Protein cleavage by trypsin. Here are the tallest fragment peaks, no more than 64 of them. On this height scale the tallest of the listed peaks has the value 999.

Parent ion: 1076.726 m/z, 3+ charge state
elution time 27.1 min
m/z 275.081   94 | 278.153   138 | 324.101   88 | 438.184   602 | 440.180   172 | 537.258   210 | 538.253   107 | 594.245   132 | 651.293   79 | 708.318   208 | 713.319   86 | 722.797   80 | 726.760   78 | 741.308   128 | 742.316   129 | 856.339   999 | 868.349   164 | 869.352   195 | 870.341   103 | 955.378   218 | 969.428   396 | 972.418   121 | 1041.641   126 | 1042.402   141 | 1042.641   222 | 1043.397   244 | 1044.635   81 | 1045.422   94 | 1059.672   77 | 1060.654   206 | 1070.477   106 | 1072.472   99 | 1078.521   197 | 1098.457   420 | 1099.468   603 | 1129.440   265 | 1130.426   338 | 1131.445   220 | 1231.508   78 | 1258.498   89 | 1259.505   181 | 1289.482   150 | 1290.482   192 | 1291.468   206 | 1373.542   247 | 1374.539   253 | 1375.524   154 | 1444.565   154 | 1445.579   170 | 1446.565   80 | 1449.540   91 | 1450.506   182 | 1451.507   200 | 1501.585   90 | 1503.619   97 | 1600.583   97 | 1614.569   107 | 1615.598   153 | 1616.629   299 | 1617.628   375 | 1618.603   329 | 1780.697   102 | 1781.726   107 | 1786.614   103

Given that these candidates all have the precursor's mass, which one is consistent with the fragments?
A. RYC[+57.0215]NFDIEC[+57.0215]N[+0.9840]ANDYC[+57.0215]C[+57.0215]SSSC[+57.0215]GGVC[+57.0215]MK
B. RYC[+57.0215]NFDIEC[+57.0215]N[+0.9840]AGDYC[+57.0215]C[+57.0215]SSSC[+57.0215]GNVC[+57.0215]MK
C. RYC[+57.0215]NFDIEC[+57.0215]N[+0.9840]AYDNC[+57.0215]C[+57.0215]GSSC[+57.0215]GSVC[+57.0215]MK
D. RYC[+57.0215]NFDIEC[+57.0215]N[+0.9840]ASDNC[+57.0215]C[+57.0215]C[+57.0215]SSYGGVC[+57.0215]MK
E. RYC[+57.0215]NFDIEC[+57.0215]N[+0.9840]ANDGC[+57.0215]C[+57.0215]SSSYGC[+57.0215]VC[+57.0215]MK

It is B, RYC[+57.0215]NFDIEC[+57.0215]N[+0.9840]AGDYC[+57.0215]C[+57.0215]SSSC[+57.0215]GNVC[+57.0215]MK. The number of matched b and y ions is 13 for A, 21 for B, 12 for C, 13 for D and 12 for E.

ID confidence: high
Interpreted peaks: 275.081 int C[+57.0215]N; 278.153 y(2); 324.101 int YC[+57.0215]; 438.184 y(3); 537.258 y(4); 594.245 b(4); 651.293 y(5); 708.318 y(6); 713.319 a(5); 722.797 b(11)^2+; 741.308 b(5); 856.339 b(6); 868.349 y(7); 955.378 y(8); 969.428 b(7); 1042.402 y(9); 1070.477 a(8); 1098.457 b(8); 1129.440 y(10); 1258.498 b(9); 1289.482 y(11); 1290.482 y(11) isotope; 1373.542 b(10); 1374.539 b(10) isotope; 1444.565 b(11); 1445.579 b(11) isotope; 1501.585 b(12); 1616.629 b(13); 1617.628 b(13) isotope